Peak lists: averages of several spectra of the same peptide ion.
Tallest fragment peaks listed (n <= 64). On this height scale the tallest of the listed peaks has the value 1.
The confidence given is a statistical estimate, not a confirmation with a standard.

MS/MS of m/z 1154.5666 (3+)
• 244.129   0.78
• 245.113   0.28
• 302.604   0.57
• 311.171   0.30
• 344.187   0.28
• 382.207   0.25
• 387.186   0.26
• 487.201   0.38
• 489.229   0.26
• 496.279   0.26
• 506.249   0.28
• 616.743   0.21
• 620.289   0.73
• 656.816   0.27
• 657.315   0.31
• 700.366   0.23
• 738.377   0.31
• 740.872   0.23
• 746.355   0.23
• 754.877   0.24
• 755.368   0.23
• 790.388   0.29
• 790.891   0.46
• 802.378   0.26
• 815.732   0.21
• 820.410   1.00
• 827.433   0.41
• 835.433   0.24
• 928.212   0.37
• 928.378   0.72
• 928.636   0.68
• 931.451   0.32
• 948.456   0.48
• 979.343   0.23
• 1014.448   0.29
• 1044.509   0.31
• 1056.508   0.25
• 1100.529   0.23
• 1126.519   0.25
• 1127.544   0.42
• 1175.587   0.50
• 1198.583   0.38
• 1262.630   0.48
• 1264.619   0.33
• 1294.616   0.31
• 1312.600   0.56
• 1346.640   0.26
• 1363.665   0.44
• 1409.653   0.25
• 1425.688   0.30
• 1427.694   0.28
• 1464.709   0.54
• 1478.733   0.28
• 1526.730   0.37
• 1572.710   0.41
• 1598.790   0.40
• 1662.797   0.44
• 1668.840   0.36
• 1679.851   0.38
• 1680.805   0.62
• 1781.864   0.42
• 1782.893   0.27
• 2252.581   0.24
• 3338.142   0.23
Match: VEMFNHQGALANLTAAIN[Deamidated]TTTSNIQSLNTEEK [very strong, 99%]
Calculated monoisotopic mass: 3460.6780 Da; Intensity explained: 61%; Cleavages seen: 16 of 31; From protein: Bifunctional (p)ppGpp synthase/hydrolase SpoT (spoT, P0AG24); Position in protein: 631-662; Species: Escherichia coli; Order taken from the database: V1-A9, N18-T19, N23-I24, S26-L27, T29-K32
Peaks accounted for: internal TAA 244.129, y(4)-NH3^2 245.113, y(3)-H2O 387.186, b(4)-H2O 489.229, y(4) 506.249, y(5) 620.289, b(12)^2 656.816, b(12)^2 isotope 657.315, b(14)-H2O^2 754.877, b(14)-NH3^2 755.368, b(15)-H2O^2 790.388, b(15)-NH3^2 790.891, y(7)-H2O 802.378, y(7) 820.410, y(8)-NH3 931.451, y(8) 948.456, b(9) 1014.448, y(9)-NH3 1044.509, b(21)^2 1100.529, b(10) 1127.544, y(10) 1175.587, b(11) 1198.583, y(11) 1262.630, b(12)-H2O 1294.616, b(12) 1312.600, y(12)-NH3 1346.640, y(12) 1363.665, b(13) 1425.688, y(13) 1464.709, b(28)^2 1478.733, b(14) 1526.730, y(15)-H2O 1662.797, b(16) 1668.840, y(15) 1680.805, b(17) 1781.864, b(17) isotope 1782.893

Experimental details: This one is from Escherichia coli. Fragmentation used: HCD.